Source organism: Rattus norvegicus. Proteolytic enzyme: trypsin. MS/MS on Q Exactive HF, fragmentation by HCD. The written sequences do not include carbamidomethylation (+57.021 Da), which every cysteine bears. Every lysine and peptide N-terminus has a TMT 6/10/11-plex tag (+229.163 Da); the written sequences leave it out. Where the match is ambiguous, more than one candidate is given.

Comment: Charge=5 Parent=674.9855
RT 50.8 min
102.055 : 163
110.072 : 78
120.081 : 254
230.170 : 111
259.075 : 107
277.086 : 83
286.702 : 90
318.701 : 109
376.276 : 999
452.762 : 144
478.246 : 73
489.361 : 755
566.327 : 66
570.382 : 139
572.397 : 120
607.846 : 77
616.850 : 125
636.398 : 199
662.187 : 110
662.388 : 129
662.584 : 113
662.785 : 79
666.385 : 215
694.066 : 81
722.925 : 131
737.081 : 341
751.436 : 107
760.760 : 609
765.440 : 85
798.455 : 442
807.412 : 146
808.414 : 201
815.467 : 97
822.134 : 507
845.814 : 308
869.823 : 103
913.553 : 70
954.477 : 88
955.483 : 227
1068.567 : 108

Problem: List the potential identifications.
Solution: SKDDQVTVIGAGVTLHEALAAAEM(ox)LK (confidence 0.99)

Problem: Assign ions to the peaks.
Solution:
mz,ion
102.055,imm. E
110.072,imm. H
230.170,cleaved tag
259.075,EM(ox)-H2O internal
277.086,EM(ox) internal
286.702,y3-CH4SO++
318.701,y3++
376.276,y1
452.762,b4++
489.361,y2
566.327,b6++
572.397,y3-CH4SO
607.846,b7-H2O++
616.850,b7++
636.398,y3
662.187,p-CH4SO^5
662.388,p-CH4SO^5 13C
662.584,p-CH4SO^5 13C2
662.785,p-CH4SO^5 13C3
666.385,b8++
694.066,b16+++
722.925,b9++
737.081,b17+++
751.436,b10++
760.760,b18+++
765.440,y4
798.455,b19+++
815.467,b12++
822.134,b20+++
845.814,b21+++

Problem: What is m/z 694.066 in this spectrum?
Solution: m/z 694.066 = b16+++; the first 16 residues (SKDDQVTVIGAGVTLH), charge 3+.

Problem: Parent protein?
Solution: Transketolase (Tkt, P50137), residues 498 to 523.